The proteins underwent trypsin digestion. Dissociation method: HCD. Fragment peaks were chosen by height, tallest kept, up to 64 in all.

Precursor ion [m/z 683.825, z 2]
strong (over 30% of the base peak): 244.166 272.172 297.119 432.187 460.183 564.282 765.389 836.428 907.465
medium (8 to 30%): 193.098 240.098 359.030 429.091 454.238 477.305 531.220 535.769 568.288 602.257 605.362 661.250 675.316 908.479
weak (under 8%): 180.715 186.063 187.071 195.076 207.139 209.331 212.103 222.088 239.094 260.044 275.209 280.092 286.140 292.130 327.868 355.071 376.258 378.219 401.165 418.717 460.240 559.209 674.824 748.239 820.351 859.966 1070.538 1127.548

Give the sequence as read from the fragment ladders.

For the precursor at m/z 683.825 in charge state 2+, the neutral mass is 1365.635 Da.

Here is the y series, read from the C-terminus and starting from water plus a proton (19.018):
y2 275.209: +256.191 = perhaps K + K
y3 376.258: +101.049 = T
y4 477.305: +101.047 = T
y5 605.362: +128.057 = Q
y6 765.389: +160.027 = C(+57.02)
y7 836.428: +71.039 = A
y8 907.465: +71.037 = A
y9 1070.538: +163.073 = Y
y10 1127.548: +57.010 = G
From the last y ion to the intact peptide (MH+): 239.09 = residues not identified by this step

b series | from N-terminus | start H+ (1.007):
b(n) 240.098: +239.091 = residues not identified by this step
b(n) 297.119: +57.021 = G
b(n) 460.183: +163.064 = Y
b(n) 531.220: +71.037 = A
b(n) 602.257: +71.037 = A

Result: [gap 239.091]GYAAC[Carbamidomethyl]QTT[gap 256.191], incomplete where a mass is shown.

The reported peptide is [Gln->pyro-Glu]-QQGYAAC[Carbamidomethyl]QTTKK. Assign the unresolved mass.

239.091 Da is [Gln->pyro-Glu]-QQ, whose residues add up to 239.091.
256.191 Da is KK, whose residues add up to 256.190.
Calculated mass 1365.635 Da; observed 1365.635 Da.

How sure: secure, 99%
Fragment matches: y2 275.209; y3 376.258; y4 477.305; y5 605.362; y6 765.389; y7 836.428; y7^2+ 418.717; y8 907.465; y8^2+ 454.238; y9 1070.538; y9^2+ 535.769; y10 1127.548; y10^2+ 564.282; b2 240.098; b3 297.119; b4 460.183; b5 531.220; b6 602.257; b2-H2O 222.088; b3-NH3 280.092; a2 212.103; a4 432.187; p-H2O^2+ 674.824; p-NH3^2+ 675.316; int GYA 292.130